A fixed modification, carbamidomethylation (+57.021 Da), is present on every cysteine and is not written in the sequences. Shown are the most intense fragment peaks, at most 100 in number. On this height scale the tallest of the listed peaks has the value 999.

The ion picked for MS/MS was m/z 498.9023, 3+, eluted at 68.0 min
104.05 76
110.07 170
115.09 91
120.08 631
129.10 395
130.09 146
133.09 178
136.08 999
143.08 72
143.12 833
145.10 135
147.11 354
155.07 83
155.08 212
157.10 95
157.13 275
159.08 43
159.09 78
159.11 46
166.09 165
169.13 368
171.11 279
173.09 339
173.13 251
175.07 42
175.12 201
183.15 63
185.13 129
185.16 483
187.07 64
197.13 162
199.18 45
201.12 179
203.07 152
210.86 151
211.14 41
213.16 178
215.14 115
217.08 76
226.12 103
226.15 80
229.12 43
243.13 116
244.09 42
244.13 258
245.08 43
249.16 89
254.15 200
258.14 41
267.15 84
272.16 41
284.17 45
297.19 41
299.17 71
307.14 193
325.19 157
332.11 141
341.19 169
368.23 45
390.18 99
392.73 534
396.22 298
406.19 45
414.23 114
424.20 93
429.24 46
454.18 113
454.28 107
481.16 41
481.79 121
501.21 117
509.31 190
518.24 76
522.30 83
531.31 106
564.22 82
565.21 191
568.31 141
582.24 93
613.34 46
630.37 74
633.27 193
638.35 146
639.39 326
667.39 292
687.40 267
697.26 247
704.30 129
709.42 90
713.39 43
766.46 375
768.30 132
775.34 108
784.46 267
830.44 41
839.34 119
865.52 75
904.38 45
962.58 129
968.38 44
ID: GLTAAIEAADQM[+15.9949]CK
Chance of being right: 0.99
Other possibilities: n/a
Mods: oxidation on M12 | Chemical formula: C60H103N17O23S2 | Calculated monoisotopic mass: 1493.6854 Da | Mass error: -0.2 ppm | Explained intensity: 34% | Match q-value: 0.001
Peak assignments: 143.12 (a2); 129.10 (y1-H2O); 147.11 (y1); 396.22 (b5-H2O); 171.11 (b2); 244.13 (int(TAA)); 697.26 (y5); 254.15 (b3-H2O); 633.27 (y5-CH4SO); 307.14 (y2); 565.21 (y4-NH3); 509.31 (b6-H2O); 325.19 (b4-H2O); 638.35 (b7-H2O); 130.09 (y1-NH3); 768.30 (y6); 704.30 (y6-CH4SO); 839.34 (y7); 414.23 (b5); 454.18 (y3); 775.34 (y7-CH4SO); 226.12 (int(TAA-H2O)); 390.18 (y3-CH4SO); 582.24 (y4); 564.22 (y4-H2O); 518.24 (y4-CH4SO); 104.05 (M immonium); 904.38 (y8-CH4SO); 968.38 (y8); 272.16 (b3)

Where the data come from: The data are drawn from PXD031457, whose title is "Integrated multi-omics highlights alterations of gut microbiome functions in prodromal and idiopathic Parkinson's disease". Fecal proteins reduced (DTT), alkylated (iodoacetamide), SP3 bead clean-up, trypsin digestion, two peptide elution fractions; nanoLC on Acclaim PepMap C18 coupled via TriVersa NanoMate to Q Exactive HF, full MS 350-1550 m/z at 120,000 resolution, label-free. Recorded for this sample: organism: human gut metagenome; material: feces. Protein cleavage by trypsin. The measurements were made on Q Exactive HF.